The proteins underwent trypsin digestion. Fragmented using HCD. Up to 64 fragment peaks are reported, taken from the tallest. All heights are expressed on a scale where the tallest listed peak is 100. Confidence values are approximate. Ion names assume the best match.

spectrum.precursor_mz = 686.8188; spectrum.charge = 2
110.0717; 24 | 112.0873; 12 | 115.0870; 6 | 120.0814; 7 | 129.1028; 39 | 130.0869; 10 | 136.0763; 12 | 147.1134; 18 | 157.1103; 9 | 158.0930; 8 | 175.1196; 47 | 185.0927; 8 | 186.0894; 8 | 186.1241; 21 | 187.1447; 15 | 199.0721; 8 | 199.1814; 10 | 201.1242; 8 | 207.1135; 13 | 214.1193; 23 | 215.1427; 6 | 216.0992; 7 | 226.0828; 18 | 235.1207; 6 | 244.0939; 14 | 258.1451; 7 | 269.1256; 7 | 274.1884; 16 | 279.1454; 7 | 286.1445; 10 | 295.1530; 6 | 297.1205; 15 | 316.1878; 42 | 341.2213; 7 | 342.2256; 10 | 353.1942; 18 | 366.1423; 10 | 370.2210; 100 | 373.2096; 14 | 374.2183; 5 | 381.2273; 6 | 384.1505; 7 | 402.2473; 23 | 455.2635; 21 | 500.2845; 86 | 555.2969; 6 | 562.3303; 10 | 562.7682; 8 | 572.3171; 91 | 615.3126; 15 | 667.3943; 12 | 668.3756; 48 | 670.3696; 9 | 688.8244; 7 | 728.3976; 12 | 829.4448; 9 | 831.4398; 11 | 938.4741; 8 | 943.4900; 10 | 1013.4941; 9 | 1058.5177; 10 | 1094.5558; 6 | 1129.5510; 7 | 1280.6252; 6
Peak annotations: y1 +R at 175.1196, y2 +V at 274.1884, y4 +PE at 500.2845, y5 +D at 615.3126, y6 +L at 728.3976, y7 +T at 829.4448, y8 +N at 943.4900, y9 +D at 1058.5177, y10 +A at 1129.5510, b2 +EN at 244.0939, y1-H2O at 157.1103, y1-NH3 at 158.0930, b2-H2O at 226.0828, b3-H2O at 297.1205, a2 at 216.0992, immonium R-NH3 at 112.0873
Hits: {"ENADNTLDPEVR": 0.99}
Modifications: none
Precursor error: -2.6 ppm
Bond coverage: 9 of 11
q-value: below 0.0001
Observed mass: 1371.623 Da
Stretches of unproven order: E1-N2, P9-E10